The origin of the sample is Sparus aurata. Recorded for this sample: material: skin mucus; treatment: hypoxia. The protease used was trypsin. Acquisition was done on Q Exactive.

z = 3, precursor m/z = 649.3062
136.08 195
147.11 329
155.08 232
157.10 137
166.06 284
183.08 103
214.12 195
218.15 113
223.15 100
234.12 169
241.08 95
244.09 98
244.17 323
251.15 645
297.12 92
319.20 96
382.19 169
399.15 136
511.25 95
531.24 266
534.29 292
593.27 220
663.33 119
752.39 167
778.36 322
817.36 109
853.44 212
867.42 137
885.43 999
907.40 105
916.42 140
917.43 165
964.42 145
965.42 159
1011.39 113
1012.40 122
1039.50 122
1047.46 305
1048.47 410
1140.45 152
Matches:
1. ILREEEDPGEDEGSATAK	0.99
Molecular formula: C79H128N22O35
Monoisotopic mass: 1944.8912 Da
Mass error: +2.8 ppm
Explained intensity: 43%
Protein: NCK interacting protein with SH3 domain (NCKIPSD, A0A671YPU9)
Protein positions: 730-747
Protein's organism: Sparus aurata
Neutral mass: 1944.897 Da
Peak labels:
  885.43 b7
  147.11 y1
  778.36 y8
  534.29 y6
  531.24 y11++
  752.39 b6-H2O
  965.42 y10 isotope
  964.42 y10
  867.42 b7-H2O
  399.15 internal-EDPG
  1039.50 b9
  663.33 y7
  218.15 y2
  907.40 y9
  319.20 y3
  511.25 b9-H2O++